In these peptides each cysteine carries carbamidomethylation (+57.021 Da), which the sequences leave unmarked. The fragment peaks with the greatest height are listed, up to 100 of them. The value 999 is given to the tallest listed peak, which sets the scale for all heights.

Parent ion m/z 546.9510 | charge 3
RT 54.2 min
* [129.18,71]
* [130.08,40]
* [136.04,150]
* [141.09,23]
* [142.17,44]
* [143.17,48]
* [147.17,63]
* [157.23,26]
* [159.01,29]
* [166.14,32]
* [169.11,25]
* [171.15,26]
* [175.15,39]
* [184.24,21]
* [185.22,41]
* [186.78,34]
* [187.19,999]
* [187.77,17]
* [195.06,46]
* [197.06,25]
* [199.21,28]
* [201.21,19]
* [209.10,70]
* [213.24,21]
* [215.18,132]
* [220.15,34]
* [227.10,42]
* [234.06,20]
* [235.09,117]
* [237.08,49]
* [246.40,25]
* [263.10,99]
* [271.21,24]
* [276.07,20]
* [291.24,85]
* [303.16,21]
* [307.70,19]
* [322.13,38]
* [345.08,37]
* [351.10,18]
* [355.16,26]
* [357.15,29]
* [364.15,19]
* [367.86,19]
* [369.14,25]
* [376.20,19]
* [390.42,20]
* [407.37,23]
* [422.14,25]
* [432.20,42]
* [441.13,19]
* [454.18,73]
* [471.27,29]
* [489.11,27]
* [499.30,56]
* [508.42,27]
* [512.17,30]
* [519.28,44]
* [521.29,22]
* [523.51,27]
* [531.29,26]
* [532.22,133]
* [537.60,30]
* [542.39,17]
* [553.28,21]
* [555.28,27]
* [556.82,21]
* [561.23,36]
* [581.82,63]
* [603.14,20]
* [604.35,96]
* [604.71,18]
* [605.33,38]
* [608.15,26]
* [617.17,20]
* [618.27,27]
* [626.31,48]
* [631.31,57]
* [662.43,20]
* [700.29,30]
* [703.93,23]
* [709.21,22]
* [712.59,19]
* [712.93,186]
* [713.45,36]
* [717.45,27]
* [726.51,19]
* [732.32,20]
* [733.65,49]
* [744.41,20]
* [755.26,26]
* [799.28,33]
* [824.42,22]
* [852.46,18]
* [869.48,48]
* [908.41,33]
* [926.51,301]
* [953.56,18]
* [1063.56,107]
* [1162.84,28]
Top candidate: TLYVVHGSGVATYGSK (very strong, 99%)
Theoretical neutral mass: 1637.8413 Da; Mass error: -6.2 ppm; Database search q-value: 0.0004; Measured neutral mass: 1637.831 Da; Order not fixed by the main ion series: T1-L2, Y3-V4, S8-V10, G14-S15
Peak identities: 129.18 -> y1-H2O, 136.04 -> imm(Y), 147.17 -> y1, 187.19 -> a2, 215.18 -> b2, 291.24 -> y3, 454.18 -> y4, 532.22 -> y11^2+, 555.28 -> y5, 581.82 -> y12^2+, 626.31 -> y6, 712.93 -> y14^2+, 713.45 -> b6, 869.48 -> y9, 926.51 -> y10, 1063.56 -> y11

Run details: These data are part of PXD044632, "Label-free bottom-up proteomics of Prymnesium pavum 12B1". Sample origin: Prymnesium parvum. Recorded for this sample: strain: 12B1; material: lyophilized cell pellet; extract: tryptic peptides (urea/SDS lysate). The protein sample was treated with trypsin for digestion. Mass spectrometer: Orbitrap Fusion. Fragmentation method: HCD. Fragments were measured at unit resolution, so match them within 0.5 m/z.